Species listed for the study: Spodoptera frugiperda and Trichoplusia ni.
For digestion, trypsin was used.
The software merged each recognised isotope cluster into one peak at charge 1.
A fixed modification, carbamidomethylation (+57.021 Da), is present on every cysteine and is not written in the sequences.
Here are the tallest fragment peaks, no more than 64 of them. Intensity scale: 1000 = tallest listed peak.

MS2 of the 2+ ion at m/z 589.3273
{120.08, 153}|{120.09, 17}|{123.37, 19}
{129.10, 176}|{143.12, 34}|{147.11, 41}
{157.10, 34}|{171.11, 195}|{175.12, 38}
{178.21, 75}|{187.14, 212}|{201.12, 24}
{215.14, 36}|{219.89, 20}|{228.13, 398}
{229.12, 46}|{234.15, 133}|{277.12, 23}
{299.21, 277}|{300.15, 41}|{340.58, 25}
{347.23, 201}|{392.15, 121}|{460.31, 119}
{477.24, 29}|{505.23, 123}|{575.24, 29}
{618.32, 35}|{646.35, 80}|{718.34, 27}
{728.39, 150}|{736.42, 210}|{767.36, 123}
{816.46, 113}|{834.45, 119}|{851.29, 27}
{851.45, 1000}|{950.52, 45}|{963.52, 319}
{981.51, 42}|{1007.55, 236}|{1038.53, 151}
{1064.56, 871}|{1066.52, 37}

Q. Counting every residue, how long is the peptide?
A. 11 residues long.

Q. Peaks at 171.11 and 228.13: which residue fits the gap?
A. Gap 57.02: glycine (G), residue mass 57.02.

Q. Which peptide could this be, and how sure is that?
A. IGGVN(+0.98)FEILSK
Conf.: near certain, 99%

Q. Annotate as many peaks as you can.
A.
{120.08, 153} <immonium F>|{120.09, 17} <?>|{123.37, 19} <?>
{129.10, 176} <y1-H2O>|{143.12, 34} <a2>|{147.11, 41} <y1>
{157.10, 34} <int(GV)>|{171.11, 195} <b2>|{175.12, 38} <?>
{178.21, 75} <?>|{187.14, 212} <?>|{201.12, 24} <int(LS)>
{215.14, 36} <?>|{219.89, 20} <?>|{228.13, 398} <b3>
{229.12, 46} <?>|{234.15, 133} <y2>|{277.12, 23} <int(FE)>
{299.21, 277} <?>|{300.15, 41} <?>|{340.58, 25} <?>
{347.23, 201} <y3>|{392.15, 121} <int(N(+0.98)FE)>|{460.31, 119} <y4>
{477.24, 29} <?>|{505.23, 123} <int(N(+0.98)FEI)>|{575.24, 29} <?>
{618.32, 35} <?>|{646.35, 80} <?>|{718.34, 27} <b7>
{728.39, 150} <?>|{736.42, 210} <y6>|{767.36, 123} <?>
{816.46, 113} <?>|{834.45, 119} <?>|{851.29, 27} <?>
{851.45, 1000} <y7>|{950.52, 45} <y8>|{963.52, 319} <?>
{981.51, 42} <?>|{1007.55, 236} <y9>|{1038.53, 151} <?>
{1064.56, 871} <y10>|{1066.52, 37} <?>

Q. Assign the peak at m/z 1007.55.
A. mz=1007.55; ion=y9; description=the last 9 residues (GVNFEILSK), charge 1+

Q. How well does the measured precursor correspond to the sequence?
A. Computed m/z 589.3268, giving +0.9 ppm error.

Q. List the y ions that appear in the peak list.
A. y1, y2, y3, y4, y6, y7, y8, y9 and y10.